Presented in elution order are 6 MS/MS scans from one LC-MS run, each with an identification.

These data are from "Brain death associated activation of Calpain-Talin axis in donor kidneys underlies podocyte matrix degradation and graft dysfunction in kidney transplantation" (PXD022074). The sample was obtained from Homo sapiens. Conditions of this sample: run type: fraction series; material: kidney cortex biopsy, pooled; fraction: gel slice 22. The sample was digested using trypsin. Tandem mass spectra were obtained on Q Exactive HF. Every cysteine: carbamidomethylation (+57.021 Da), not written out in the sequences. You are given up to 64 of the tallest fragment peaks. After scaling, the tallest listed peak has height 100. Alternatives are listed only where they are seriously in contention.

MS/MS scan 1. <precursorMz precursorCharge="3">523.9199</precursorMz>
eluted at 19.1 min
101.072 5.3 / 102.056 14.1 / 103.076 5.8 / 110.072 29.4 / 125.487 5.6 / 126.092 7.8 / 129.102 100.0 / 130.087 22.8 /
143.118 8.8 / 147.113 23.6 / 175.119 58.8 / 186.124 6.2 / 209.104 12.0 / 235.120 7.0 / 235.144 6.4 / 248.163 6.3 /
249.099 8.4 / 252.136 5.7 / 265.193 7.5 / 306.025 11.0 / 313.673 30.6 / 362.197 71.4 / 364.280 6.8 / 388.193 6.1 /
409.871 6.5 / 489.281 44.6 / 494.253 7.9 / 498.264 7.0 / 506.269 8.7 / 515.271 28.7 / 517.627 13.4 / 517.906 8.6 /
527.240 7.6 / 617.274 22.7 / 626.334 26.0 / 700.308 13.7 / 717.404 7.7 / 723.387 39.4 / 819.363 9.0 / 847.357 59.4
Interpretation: MREAETEPHEGKR
Certainty: 0.90
Next best: none close
Mods: none; Error: +0.8 ppm; Explained intensity: 57%; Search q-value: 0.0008; Neutral mass: 1568.738 Da
Peak labels: immonium E at 102.06, immonium H at 110.07, y_1 at 175.12, internal GK at 186.12, internal PH at 235.12, y_5^2 at 313.67, y_6^2 at 362.20, y_4 at 489.28, p-H2O^3 at 517.91, b_5 at 617.27, y_5 at 626.33, b_6-H2O at 700.31, y_6 at 723.39, a_7 at 819.36, b_7 at 847.36

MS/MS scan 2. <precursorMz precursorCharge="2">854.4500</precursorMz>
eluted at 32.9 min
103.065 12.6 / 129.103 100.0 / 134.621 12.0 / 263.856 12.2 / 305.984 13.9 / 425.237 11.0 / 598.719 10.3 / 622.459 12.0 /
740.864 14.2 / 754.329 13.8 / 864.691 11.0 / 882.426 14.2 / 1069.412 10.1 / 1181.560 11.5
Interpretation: KVAEVALDKGCSQFR
Certainty: 0.90
Next best: none close
Mods: only the fixed ones; Error: +4.7 ppm; Explained intensity: 21%; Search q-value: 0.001; Neutral mass: 1706.885 Da
Peak labels: y_13^2 at 740.86, y_6 at 754.33, y_7 at 882.43, y_10 at 1181.56

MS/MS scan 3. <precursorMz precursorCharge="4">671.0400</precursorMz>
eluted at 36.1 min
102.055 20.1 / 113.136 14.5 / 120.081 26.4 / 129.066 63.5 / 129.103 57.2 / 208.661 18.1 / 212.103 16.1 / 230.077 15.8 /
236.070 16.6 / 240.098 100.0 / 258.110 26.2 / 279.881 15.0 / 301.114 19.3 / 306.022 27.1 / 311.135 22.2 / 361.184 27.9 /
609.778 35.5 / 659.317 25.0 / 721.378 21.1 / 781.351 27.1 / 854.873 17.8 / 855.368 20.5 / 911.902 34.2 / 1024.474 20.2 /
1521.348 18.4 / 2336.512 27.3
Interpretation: EQAGGDATENFEDVGHSTDAREMSK
Certainty: 0.90
Next best: none close
Mods: none; Error: +0.1 ppm; Explained intensity: 79%; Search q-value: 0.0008; Neutral mass: 2680.131 Da
Peak labels: a_1 at 102.06, immonium F at 120.08, internal AG at 129.07, y_1-H2O at 129.10, internal GGD at 230.08, b_2-H2O at 240.10, b_2 at 258.11, internal AGGD at 301.11, b_3-H2O at 311.14, y_6^2 at 361.18, y_11^2 at 609.78, y_12^2 at 659.32, y_6 at 721.38, y_14^2 at 781.35, y_15^2 at 854.87, y_15^2 iso1 at 855.37, y_16^2 at 911.90, y_9 at 1024.47

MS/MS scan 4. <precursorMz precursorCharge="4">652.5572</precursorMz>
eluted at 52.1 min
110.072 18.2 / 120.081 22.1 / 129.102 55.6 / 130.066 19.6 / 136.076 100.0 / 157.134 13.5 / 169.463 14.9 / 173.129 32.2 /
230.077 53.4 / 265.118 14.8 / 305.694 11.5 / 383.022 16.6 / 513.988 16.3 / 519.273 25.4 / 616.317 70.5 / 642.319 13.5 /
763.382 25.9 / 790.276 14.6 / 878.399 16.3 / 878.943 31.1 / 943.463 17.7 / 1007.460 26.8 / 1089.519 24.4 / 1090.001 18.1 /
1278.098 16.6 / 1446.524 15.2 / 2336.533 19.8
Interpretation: NDSIYEELQKHDKEDFPASWR
Certainty: 0.90
Next best: none close
Mods: none; Error: -1.6 ppm; Explained intensity: 57%; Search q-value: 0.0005; Neutral mass: 2606.200 Da
Peak labels: immonium H at 110.07, immonium F at 120.08, immonium Y at 136.08, b_2 at 230.08, y_4 at 519.27, y_5 at 616.32, y_6 at 763.38, y_14^2 at 878.94, y_15^2 at 943.46, y_8 at 1007.46, y_17^2 at 1089.52

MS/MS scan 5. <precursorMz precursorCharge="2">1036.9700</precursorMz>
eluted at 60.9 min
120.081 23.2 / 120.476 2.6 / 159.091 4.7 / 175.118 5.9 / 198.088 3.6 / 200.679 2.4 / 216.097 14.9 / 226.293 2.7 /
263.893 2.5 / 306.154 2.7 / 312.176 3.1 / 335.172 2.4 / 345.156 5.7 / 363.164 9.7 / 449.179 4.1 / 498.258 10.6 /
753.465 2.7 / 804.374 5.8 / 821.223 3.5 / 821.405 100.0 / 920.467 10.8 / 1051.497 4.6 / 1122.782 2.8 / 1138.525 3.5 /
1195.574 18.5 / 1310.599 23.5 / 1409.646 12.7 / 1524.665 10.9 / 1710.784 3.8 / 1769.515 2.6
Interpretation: NTFWDVDGSMVPPEWHR
Certainty: 0.99
Next best: none close
Mods: none; Error: +2.1 ppm; Explained intensity: 92%; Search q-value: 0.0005; Neutral mass: 2071.925 Da
Peak labels: immonium F at 120.08, immonium W at 159.09, y_1 at 175.12, b_2-H2O at 198.09, b_2 at 216.10, y_2 at 312.18, a_3 at 335.17, b_3-H2O at 345.16, b_3 at 363.16, internal FWD at 449.18, y_3 at 498.26, y_6-NH3 at 804.37, y_6 at 821.41, y_7 at 920.47, y_8 at 1051.50, y_9 at 1138.53, y_10 at 1195.57, y_11 at 1310.60, y_12 at 1409.65, y_13 at 1524.67, y_14 at 1710.78

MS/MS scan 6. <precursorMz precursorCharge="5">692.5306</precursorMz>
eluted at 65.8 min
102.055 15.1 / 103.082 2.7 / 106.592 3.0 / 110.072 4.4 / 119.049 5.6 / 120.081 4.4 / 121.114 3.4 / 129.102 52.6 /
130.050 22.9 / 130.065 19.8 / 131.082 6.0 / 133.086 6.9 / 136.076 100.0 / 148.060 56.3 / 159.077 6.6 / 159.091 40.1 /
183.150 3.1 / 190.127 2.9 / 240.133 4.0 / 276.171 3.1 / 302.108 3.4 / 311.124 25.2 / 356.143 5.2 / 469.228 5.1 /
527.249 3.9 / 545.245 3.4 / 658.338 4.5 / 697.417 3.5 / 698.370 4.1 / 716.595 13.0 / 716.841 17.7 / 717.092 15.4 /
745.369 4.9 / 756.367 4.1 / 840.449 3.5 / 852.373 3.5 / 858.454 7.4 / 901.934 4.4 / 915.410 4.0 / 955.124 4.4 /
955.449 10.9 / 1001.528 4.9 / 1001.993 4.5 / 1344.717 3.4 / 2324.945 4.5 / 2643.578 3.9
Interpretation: SAEKEISLWFKPEELVDYKSCAHDWVYE
Certainty: 0.90
Next best: none close
Mods: only the fixed ones; Error: -0.3 ppm; Explained intensity: 61%; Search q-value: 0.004; Neutral mass: 3457.617 Da
Peak labels: immonium E at 102.06, immonium H at 110.07, immonium F at 120.08, y_1-H2O at 130.05, a_2 at 131.08, immonium Y at 136.08, y_1 at 148.06, b_2 at 159.08, immonium W at 159.09, internal FK at 276.17, y_2 at 311.12, internal PEE at 356.14, internal PEEL at 469.23, b_5-H2O at 527.25, b_6 at 658.34, b_7 at 745.37, b_8-H2O at 840.45, b_8 at 858.45, b_24^3 at 955.12, b_17^2 at 1001.53